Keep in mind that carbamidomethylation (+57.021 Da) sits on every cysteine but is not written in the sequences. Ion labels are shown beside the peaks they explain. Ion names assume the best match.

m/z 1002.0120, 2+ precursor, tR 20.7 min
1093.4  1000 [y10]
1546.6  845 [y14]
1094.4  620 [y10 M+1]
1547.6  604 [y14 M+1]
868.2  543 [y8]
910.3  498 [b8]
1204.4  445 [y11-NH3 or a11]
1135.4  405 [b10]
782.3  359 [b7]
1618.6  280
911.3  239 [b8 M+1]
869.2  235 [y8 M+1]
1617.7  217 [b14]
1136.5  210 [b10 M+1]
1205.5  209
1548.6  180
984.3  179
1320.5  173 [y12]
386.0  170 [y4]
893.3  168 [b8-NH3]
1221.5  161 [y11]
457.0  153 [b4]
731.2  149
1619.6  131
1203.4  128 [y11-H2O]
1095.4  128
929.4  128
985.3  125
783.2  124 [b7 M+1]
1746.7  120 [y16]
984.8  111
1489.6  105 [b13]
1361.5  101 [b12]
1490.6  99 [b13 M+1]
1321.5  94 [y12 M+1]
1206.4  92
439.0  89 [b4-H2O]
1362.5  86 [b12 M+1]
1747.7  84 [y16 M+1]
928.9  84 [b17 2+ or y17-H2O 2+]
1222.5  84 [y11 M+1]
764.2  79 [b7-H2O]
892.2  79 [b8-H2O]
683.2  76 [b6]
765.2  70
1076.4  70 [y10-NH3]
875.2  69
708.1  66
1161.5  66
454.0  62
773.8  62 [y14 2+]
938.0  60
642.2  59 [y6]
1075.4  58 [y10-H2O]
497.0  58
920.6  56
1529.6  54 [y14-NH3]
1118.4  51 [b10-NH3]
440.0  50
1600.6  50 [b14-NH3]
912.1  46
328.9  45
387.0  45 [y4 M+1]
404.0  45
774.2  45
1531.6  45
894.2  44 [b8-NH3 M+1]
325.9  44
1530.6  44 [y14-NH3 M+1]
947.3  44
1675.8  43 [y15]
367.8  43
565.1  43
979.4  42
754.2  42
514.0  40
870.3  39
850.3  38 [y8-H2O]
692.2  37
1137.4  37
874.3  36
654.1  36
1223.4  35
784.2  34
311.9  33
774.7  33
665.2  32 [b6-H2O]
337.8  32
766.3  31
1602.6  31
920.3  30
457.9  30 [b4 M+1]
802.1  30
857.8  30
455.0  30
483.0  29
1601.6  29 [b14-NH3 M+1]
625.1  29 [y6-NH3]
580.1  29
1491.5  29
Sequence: KQAEPEVQPQPEQQPAAK
Assignment confidence: 99%
Formula: C86H139N25O30 | Theoretical neutral mass: 2002.0120 Da | Explained intensity: 73% | Bond coverage: 10 of 17 | From protein: OmpA family protein (HLI17_25950, A0A7Y2R963) | Precursor neutral mass: 2002.009 Da | Order taken from the database: K1-Q2, P5-E6, P9-Q10, P11-E12, P15-K18

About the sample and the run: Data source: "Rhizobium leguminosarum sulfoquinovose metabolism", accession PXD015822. Sample organism: Rhizobium cf. leguminosarum. The study examines how Rhizobium leguminosarum metabolises sulfoquinovose by comparing whole-cell proteomes of cultures grown with and without sulfoquinovose. Five biological replicates per growth condition were analysed by label-free quantification. Sample details: material: whole cell lysate; treatment: sulfoquinovose. Protease used: trypsin. The fragmentation method was CID, and the measurements were made on LTQ Orbitrap Elite. Low-resolution MS/MS; allow 0.5 m/z on fragment masses.